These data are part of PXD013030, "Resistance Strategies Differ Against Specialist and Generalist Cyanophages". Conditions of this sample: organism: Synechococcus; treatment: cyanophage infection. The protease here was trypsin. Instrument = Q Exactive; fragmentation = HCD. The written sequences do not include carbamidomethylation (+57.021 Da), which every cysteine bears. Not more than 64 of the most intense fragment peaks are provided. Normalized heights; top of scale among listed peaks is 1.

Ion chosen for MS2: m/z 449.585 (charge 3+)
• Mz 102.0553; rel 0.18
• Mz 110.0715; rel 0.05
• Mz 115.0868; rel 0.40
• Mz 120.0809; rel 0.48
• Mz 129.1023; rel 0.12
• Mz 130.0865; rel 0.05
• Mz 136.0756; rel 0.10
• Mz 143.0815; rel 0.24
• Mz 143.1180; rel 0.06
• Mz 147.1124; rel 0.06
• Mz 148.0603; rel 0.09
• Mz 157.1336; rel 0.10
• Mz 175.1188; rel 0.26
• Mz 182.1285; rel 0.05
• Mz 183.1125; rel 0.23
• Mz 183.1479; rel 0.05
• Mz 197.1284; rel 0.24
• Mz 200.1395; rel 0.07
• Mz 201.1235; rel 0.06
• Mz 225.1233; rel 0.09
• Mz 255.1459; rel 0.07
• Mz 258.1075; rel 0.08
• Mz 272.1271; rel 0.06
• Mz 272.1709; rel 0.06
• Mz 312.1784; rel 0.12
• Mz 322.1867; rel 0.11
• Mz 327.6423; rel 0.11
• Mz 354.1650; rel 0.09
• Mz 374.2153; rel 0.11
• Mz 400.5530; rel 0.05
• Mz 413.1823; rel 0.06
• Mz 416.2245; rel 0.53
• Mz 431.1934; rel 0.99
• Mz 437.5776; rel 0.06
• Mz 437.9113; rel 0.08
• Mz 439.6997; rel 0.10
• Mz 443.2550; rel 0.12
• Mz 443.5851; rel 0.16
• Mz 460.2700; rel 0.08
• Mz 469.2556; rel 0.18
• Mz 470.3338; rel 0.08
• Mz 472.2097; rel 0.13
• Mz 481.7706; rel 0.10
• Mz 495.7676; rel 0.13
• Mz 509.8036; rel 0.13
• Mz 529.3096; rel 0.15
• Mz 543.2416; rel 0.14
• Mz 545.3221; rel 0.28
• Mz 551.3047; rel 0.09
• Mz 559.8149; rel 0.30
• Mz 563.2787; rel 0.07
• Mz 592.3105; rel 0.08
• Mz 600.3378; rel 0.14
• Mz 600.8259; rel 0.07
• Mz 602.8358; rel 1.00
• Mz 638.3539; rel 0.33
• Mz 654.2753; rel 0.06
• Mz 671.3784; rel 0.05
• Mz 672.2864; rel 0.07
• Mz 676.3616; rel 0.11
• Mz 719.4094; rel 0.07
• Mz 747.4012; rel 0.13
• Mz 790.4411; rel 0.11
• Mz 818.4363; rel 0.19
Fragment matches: none
Top hit: no confident match